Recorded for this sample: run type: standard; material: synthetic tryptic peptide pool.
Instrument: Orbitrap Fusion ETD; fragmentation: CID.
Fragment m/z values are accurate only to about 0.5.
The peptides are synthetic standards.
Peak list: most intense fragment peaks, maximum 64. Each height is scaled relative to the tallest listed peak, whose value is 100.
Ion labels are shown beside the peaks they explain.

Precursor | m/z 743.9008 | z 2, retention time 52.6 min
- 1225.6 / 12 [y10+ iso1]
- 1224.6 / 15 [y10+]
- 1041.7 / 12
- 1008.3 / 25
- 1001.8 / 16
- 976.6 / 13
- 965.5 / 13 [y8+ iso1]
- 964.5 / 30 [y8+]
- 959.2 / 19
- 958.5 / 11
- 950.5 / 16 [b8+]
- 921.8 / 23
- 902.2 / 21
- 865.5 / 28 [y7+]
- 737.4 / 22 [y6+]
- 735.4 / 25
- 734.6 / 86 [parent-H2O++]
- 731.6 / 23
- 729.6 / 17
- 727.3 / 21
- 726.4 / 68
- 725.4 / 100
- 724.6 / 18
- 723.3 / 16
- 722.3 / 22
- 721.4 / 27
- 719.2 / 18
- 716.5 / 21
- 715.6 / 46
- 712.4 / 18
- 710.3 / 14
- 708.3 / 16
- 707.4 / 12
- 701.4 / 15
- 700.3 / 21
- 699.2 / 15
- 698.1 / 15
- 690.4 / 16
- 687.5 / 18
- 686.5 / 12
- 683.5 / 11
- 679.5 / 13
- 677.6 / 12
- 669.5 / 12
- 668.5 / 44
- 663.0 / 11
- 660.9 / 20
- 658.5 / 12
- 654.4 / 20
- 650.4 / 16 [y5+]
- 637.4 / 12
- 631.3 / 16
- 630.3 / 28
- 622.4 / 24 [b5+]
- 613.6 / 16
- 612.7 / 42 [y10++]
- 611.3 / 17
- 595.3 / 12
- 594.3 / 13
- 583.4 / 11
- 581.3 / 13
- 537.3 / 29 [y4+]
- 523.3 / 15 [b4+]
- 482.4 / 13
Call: YVFLVQSIFQDK 99%
Molecular formula: C72H107N15O19
Monoisotopic mass: 1485.7868 Da
Error: +0.2 ppm
Share of listed intensity explained: 25%
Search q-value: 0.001
Cleavage: one end was not made by the enzyme
Order taken from the database: Y1-V2, F3-L4, F9-K12